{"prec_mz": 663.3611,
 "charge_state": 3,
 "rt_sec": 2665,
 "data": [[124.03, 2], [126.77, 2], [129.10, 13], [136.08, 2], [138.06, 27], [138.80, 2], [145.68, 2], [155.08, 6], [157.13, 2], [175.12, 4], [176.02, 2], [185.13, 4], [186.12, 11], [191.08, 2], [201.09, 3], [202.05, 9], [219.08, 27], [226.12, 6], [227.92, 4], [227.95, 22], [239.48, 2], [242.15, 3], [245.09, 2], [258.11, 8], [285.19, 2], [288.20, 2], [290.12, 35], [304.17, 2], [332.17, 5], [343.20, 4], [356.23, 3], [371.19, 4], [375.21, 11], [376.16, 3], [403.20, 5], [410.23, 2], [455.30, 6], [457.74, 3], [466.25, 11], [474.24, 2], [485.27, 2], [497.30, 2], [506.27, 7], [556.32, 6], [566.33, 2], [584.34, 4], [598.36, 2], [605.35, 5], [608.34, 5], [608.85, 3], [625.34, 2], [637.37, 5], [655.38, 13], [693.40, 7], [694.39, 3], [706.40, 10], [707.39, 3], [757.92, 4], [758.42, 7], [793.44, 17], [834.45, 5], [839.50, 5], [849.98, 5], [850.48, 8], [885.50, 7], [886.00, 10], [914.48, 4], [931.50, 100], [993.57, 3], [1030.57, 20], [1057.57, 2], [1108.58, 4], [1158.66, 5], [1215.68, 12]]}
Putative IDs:
1) AM(+15.99)AIAEGLGKVPQTVLW(+31.99)R (90%)
PTMs: oxidation on M2 and dioxidation on W17
Formula: C88H146N24O26S
Precursor mass error: +2.7 ppm
Intensity explained: 66%
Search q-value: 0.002
Neutral mass: 1987.061 Da
Peak labels: b2-CH4SO = 155.08, internal AI-CO = 157.13, y1 = 175.12, internal AI = 185.13, internal GK = 186.12, a2 = 191.08, internal AE = 201.09, b2 = 219.08, b3-CH4SO = 226.12, internal AEG = 258.11, internal GKV = 285.19, b3 = 290.12, internal M(+15.99)AI = 332.17, internal GLGK = 356.23, internal IAEG = 371.19, a4 = 375.21, y2-NH3 = 376.16, b4 = 403.20, y7-NH3²⁺ = 457.74, y7²⁺ = 466.25, b5 = 474.24, y3 = 506.27, y10²⁺ = 608.34, y12²⁺ = 693.40, y13²⁺ = 757.92, y14²⁺ = 793.44, y6 = 834.45, y15²⁺ = 849.98, y15²⁺+i = 850.48, y16²⁺ = 885.50, y16²⁺+i = 886.00, y7 = 931.50, b11-CH4SO = 993.57, y8 = 1030.57, b11 = 1057.57, y9 = 1158.66, y10 = 1215.68

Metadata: The study's record names Mus musculus and Heterocephalus glaber. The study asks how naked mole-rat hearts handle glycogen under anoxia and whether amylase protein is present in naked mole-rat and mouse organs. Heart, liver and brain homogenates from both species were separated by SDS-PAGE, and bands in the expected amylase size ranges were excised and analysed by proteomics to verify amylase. Sample details: extract: in-gel tryptic digest. The protease here was trypsin. Recorded with HCD fragmentation (instrument: Orbitrap Exploris 480).